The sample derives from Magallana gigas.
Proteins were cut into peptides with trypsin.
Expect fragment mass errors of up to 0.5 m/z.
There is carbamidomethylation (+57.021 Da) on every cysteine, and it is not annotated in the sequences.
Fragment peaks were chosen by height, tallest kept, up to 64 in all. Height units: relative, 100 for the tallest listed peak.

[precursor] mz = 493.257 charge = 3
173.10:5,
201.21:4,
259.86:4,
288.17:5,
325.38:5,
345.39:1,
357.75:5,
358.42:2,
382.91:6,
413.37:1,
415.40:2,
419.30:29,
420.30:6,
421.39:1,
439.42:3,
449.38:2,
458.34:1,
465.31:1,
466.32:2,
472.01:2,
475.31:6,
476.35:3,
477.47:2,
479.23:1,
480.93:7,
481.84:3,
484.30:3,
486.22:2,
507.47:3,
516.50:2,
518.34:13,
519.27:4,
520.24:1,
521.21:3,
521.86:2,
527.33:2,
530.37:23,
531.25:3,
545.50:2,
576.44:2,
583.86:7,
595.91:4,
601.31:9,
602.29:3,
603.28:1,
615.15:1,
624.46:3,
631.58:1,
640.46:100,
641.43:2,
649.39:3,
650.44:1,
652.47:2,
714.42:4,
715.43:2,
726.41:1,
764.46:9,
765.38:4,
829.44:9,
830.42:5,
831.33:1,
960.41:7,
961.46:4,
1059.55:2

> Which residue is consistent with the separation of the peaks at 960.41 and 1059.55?
Peak-to-peak difference 99.14; matches valine (V), residue mass 99.07.

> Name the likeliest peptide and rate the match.
VVECLLDMVMLR
Confidence: 99%

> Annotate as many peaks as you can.
259.86 (y4^2+), 288.17 (y2), 357.75 (b6^2+), 382.91 (y6^2+), 415.40 (b7^2+), 419.30 (y3), 420.30 (y3 isotope), 439.42 (y7^2+), 480.93 (b8^2+), 518.34 (y4), 519.27 (y4 isotope), 530.37 (b9^2+), 595.91 (b10^2+), 601.31 (b5), 602.29 (b5 isotope), 640.46 (y10^2+), 649.39 (y5), 650.44 (y5 isotope), 652.47 (b11^2+), 714.42 (b6), 715.43 (b6 isotope), 764.46 (y6), 765.38 (y6 isotope), 829.44 (b7), 830.42 (b7 isotope), 960.41 (b8), 961.46 (b8 isotope), 1059.55 (b9)

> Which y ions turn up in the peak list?
y2, y3, y4, y5, y6, y7 and y10.

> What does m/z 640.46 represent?
The ion y10^2+ accounts for m/z 640.46: the last 10 residues (ECLLDMVMLR), charge 2+.

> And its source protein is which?
small monomeric GTPase (A0A8W8MZS9), residues 193 to 204; number of other genes with the same peptide: 1.

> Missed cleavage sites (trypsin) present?
Zero missed sites.